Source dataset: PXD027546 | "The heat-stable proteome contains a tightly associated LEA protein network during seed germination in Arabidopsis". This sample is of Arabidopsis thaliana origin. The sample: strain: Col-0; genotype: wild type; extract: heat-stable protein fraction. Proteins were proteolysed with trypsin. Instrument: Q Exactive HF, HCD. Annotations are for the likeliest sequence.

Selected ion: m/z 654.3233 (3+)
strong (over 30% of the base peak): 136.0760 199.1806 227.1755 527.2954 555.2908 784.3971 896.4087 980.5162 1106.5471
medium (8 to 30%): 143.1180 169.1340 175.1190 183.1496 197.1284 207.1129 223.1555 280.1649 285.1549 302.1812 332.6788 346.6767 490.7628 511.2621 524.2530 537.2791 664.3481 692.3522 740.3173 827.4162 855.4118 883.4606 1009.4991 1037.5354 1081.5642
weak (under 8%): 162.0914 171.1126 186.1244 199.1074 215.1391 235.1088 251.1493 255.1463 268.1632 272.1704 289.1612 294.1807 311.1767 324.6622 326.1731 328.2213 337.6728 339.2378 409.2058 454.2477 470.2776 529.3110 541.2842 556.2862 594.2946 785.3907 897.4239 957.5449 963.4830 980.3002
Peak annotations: immonium Y at 136.0760, y1 at 175.1190, b6-18(2+) at 337.6728, b6(2+) at 346.6767, b4 at 454.2477, y4 at 524.2530, a5 at 527.2954, b5-18 at 537.2791, b5 at 555.2908, b6 at 692.3522, y6 at 740.3173, b15-18(2+) at 827.4162, b7 at 855.4118, y8 at 896.4087, y9 at 1009.4991, y10 at 1106.5471
Hits: {"REAPTHYPLGVSEFSDR": "almost certain"}
Modified residues: none | Calculated monoisotopic mass: 1959.9439 Da | Precursor error: +2.1 ppm | Matched intensity: 39% | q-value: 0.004 | Neutral mass: 1959.948 Da | Order not fixed by the main ion series: R1-P4, G10-V11, S12-E13, F14-D16